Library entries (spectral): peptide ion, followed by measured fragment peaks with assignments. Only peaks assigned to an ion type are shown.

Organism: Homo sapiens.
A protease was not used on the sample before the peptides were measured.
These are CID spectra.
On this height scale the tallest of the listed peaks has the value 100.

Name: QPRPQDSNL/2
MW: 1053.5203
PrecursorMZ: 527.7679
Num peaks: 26
202.082 3 internal SN
208.108 3 b(2)-H2O
246.144 8 y(2)
295.163 3 b(5)-H2O++
316.149 8 y(3)-NH3
333.177 5 y(3)
352.677 73 b(6)-H2O++
364.208 11 b(3)-H2O
365.192 9 b(3)-NH3
396.192 10 b(7)-H2O++
396.685 11 b(7)-NH3++
405.199 3 b(7)++
431.177 9 y(4)-NH3
448.203 3 y(4)
453.214 41 b(8)-H2O++
453.707 79 b(8)-NH3++
462.220 100 b(8)++
589.323 4 b(5)-H2O
590.305 27 b(5)-NH3
607.330 4 b(5)
673.316 17 y(6)
704.348 15 b(6)-H2O
705.331 28 b(6)-NH3
792.364 24 b(7)-NH3
829.416 7 y(7)
906.407 61 b(8)-NH3
Assignment confidence: very high

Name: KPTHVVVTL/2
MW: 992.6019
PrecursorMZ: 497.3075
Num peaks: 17
226.155 9 b(2)
233.149 43 y(2)
314.207 4 y(3)-H2O
332.218 8 y(3)
381.236 18 b(7)++
422.755 25 b(8)-H2O++
431.287 3 y(4)
431.761 100 b(8)++
464.261 3 b(4)
534.305 3 internal PTHVV
563.330 11 b(5)
633.369 3 internal PTHVVV
662.398 40 b(6)
761.466 93 b(7)
768.461 3 y(7)
862.514 7 b(8)
865.512 3 y(8)
Assignment confidence: very high

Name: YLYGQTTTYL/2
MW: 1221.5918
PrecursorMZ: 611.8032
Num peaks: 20
237.123 3 internal TY-CO
249.159 3 a(2)
265.117 3 internal TY
277.154 7 b(2)
295.165 26 y(2)
378.202 3 y(3)-H2O
396.213 17 y(3)
440.216 13 b(3)
467.213 21 internal TTTY
497.263 18 y(4)
580.300 16 y(5)-H2O
625.297 100 b(5)
726.346 22 b(6)
783.386 11 y(7)
827.390 20 b(7)
910.428 16 b(8)-H2O
928.439 40 b(8)
946.451 3 y(8)
1073.500 14 b(9)-H2O
1091.503 62 b(9)
Assignment confidence: very high

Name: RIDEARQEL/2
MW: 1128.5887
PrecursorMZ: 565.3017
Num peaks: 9
371.203 19 b(6)++
385.219 100 b(3)
499.754 67 b(8)++
514.261 53 b(4)
616.341 61 y(5)
724.370 14 b(6)-NH3
745.384 81 y(6)
852.428 13 b(7)-NH3
860.412 17 y(7)
Assignment confidence: very high